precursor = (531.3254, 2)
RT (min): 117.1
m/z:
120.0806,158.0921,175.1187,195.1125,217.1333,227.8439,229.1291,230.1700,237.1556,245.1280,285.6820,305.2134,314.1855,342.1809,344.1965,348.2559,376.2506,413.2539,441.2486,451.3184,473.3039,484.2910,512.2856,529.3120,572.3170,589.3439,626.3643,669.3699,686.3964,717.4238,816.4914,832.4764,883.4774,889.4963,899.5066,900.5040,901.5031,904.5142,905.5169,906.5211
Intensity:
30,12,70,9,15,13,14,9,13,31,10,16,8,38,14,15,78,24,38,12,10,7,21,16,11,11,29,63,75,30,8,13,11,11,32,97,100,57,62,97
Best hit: [TMTpro]-APPFVAR - confident, 99%
Modified residues: a TMTpro tag on the N-terminus; Monoisotopic mass: 1060.6354 Da; Precursor error: +0.8 ppm; Intensity explained: 45%; Bond coverage: 5 of 6; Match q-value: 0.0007; Organism: Homo sapiens; Residues whose order the peaks leave open: P3-F4
Matched peaks:
120.0806 imm. F
158.0921 y1-17
175.1187 y1
229.1291 y2-17
305.2134 cleaved tag
342.1809 internal PPF
344.1965 internal PFV
348.2559 a1
376.2506 b1
441.2486 internal PPFV
473.3039 b2
512.2856 internal PPFVA
572.3170 y5-17
589.3439 y5
669.3699 y6-17
686.3964 y6
717.4238 b4
816.4914 b5

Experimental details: Sample source (organism): Homo sapiens. Enzymatic digestion was performed using trypsin. Ions fragmented via HCD.